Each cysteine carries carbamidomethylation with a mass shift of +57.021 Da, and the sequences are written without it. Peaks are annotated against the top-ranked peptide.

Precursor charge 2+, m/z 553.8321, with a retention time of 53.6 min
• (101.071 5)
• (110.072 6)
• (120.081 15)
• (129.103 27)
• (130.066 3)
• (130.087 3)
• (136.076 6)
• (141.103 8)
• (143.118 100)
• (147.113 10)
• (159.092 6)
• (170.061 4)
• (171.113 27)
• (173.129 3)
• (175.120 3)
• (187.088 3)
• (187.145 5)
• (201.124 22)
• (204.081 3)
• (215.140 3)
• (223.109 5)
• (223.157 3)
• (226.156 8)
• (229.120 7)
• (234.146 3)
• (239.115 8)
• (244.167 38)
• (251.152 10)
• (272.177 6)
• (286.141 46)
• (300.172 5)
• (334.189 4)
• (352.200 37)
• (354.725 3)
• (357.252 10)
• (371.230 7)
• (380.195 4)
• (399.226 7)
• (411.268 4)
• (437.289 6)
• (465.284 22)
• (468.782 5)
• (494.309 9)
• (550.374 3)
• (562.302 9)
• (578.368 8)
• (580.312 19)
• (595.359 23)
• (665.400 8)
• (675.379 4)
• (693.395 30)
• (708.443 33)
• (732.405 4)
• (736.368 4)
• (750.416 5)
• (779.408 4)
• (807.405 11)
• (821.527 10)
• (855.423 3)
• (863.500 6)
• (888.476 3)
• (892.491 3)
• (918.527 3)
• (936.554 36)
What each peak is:
m/z 110.072: imm(H)
m/z 129.103: y1-18
m/z 130.087: y1-17
m/z 143.118: a2
m/z 147.113: y1
m/z 171.113: b2
m/z 187.145: int. LT-28
m/z 201.124: int. ID-28
m/z 215.140: int. LT
m/z 223.157: int. HL-28
m/z 226.156: y2-18
m/z 229.120: int. ID
m/z 239.115: int. TH
m/z 244.167: y2
m/z 251.152: int. HL
m/z 286.141: b3
m/z 334.189: int. LTH-18
m/z 352.200: int. LTH
m/z 354.725: y6^2
m/z 357.252: y3
m/z 371.230: a4
m/z 399.226: b4
m/z 411.268: y7^2
m/z 465.284: int. ILTH
m/z 468.782: y8^2
m/z 494.309: y4
m/z 595.359: y5
m/z 708.443: y6
m/z 732.405: b7-18
m/z 750.416: b7
m/z 821.527: y7
m/z 863.500: b8
m/z 936.554: y8
Sequence: GIDILTHLPK 0.99
Theoretical neutral mass: 1105.6495 Da | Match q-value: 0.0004 | Taxon: Zalophus californianus

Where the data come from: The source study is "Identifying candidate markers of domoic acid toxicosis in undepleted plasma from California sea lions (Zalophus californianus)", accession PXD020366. Sample from Zalophus californianus. Re-analysis of undepleted plasma from California sea lions with or without chronic domoic acid toxicosis, to find candidate protein markers of the disease. 31 plasma samples (14 with toxicosis, 17 without) were analysed in randomized order by label-free shotgun proteomics, with a pooled sample as technical replicate. Sample details: material: plasma, undepleted. Protease: trypsin. For these measurements the instrument was Orbitrap Fusion Lumos.